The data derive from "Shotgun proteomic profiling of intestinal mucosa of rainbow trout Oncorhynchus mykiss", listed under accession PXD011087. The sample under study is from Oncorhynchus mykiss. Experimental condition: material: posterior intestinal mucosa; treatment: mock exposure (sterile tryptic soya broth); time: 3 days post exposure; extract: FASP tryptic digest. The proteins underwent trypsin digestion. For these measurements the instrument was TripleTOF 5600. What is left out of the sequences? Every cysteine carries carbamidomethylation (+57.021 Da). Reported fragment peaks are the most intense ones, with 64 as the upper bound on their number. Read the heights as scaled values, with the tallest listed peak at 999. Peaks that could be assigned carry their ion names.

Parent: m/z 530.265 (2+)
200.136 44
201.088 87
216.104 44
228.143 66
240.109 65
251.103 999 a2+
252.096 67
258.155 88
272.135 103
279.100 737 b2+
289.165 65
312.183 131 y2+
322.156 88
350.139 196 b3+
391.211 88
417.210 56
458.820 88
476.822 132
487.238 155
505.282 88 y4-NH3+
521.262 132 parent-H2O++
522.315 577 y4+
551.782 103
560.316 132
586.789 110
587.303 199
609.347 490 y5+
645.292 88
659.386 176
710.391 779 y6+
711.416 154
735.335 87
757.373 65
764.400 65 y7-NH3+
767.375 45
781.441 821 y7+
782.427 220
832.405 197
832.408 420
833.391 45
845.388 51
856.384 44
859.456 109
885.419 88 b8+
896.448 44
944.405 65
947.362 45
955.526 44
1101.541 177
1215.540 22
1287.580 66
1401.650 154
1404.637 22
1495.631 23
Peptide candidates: {"DYATSPLHR": "99%"}
Modified residues: none
Chemical formula: C46H70N14O15
Share of listed intensity explained: 55%
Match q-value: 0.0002
Stretches of unproven order: D1-Y2, P6-L7